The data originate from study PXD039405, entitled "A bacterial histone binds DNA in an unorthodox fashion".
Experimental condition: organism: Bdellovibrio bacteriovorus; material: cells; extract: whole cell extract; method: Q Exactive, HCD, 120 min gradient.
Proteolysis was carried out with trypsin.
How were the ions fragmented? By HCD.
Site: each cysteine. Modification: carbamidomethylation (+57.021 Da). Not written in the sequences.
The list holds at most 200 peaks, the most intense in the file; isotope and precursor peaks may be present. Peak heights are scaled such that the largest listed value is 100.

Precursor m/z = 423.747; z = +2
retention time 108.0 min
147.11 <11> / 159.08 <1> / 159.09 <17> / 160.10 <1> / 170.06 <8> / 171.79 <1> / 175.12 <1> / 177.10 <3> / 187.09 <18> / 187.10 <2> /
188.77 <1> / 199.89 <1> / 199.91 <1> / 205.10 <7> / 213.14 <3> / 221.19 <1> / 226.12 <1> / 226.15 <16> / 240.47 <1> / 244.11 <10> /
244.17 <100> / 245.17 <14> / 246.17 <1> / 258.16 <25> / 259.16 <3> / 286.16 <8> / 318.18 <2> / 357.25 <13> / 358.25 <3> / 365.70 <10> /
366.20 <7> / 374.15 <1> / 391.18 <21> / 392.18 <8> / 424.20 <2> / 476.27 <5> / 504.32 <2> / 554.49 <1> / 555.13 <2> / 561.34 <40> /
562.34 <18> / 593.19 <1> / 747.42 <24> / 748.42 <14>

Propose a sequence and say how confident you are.
VWGFLPK
Match confidence: 99%

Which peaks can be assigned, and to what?
147.11 is y1 | 244.17 is y2 | 357.25 is y3 | 504.32 is y4 | 561.34 is y5 | 747.42 is y6 | 286.16 is b2 | 226.15 is y2-H2O | 365.70 is y6-NH3++ | 258.16 is a2 | 177.10 is internal-GF-CO | 205.10 is internal-GF | 244.11 is internal-WG | 318.18 is internal-GFL | 391.18 is internal-WGF | 159.09 is immonium W | 160.10 is immonium W isotope | 245.17 is y2 isotope | 246.17 is y2 2nd isotope | 259.16 is a2 isotope | 358.25 is y3 isotope | 366.20 is y6-NH3++ isotope | 392.18 is internal-WGF isotope | 562.34 is y5 isotope | 748.42 is y6 isotope